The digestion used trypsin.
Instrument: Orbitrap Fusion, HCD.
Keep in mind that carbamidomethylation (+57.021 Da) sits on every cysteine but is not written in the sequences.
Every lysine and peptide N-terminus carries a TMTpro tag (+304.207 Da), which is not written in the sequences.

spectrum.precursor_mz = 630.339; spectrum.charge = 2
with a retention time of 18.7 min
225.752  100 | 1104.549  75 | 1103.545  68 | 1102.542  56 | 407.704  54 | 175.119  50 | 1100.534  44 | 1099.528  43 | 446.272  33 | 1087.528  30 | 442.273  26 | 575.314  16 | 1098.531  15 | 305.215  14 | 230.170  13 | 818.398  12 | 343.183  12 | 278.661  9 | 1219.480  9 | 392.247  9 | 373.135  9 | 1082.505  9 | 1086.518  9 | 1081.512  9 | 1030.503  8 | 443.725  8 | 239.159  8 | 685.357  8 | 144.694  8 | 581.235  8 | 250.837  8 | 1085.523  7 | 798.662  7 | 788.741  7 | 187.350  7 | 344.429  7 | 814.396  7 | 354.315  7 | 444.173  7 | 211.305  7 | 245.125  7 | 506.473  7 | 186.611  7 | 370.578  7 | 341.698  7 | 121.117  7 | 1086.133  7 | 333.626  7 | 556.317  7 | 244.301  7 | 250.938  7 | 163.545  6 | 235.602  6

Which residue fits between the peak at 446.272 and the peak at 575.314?
The step is 129.042; glutamate (E) has residue mass 129.043 and matches it.

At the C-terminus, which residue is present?
Residue: arginine (R).

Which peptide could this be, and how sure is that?
- HNEEALSR, probability 0.95

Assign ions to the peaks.
175.119 y1
245.125 y2-NH3
305.215 cleaved tag
373.135 internal-NEE
407.704 b4^2+
442.273 b1
444.173 internal-NEEA
446.272 y4
556.317 b2
575.314 y5
685.357 b3
814.396 b4
818.398 y7

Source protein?
Early endosome antigen 1 (Eea1, A0A8I6AIN6), residues 472 to 479.